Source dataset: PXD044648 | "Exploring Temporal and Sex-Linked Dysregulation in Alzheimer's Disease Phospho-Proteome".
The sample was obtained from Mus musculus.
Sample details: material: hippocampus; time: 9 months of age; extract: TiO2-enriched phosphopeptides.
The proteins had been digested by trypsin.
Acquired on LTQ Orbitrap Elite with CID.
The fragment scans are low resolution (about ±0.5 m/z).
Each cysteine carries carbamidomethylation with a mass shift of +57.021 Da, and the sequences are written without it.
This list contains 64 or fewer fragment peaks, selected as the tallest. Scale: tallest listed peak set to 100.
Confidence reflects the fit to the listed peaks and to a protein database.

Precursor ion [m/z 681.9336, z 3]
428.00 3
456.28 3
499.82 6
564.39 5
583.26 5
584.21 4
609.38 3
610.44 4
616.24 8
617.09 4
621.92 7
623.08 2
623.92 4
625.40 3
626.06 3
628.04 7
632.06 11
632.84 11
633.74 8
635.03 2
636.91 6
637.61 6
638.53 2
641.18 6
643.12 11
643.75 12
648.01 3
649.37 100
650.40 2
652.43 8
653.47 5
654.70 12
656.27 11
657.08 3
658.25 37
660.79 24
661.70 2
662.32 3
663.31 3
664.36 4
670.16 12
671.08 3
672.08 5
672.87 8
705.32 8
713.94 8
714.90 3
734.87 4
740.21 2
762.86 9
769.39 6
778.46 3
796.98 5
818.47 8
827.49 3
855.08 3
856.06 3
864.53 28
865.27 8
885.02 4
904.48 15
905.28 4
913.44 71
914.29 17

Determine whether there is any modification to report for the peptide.
Yes. To be listed: oxidation on M2 and phosphorylation on S7.

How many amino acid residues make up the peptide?
Residue count: 20.

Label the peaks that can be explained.
- y15²⁺, 762.86
- y18²⁺ +GDE, 913.44
- y19³⁺ +M(ox), 658.25
- y14-H3PO4²⁺, 656.27
- y18-H3PO4²⁺, 864.53
- y18-H2O²⁺, 904.48
- b13-H2O²⁺, 643.75
- parent-H3PO4³⁺, 649.37

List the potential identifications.
1. AM(ox)GDEDS(ph)DESGGGSPKPSPK, high, 90%

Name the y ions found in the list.
y15, y18 and y19.

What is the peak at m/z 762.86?
m/z 762.86, ion y15²⁺, the last 15 residues (DSDESGGGSPKPSPK), charge 2+.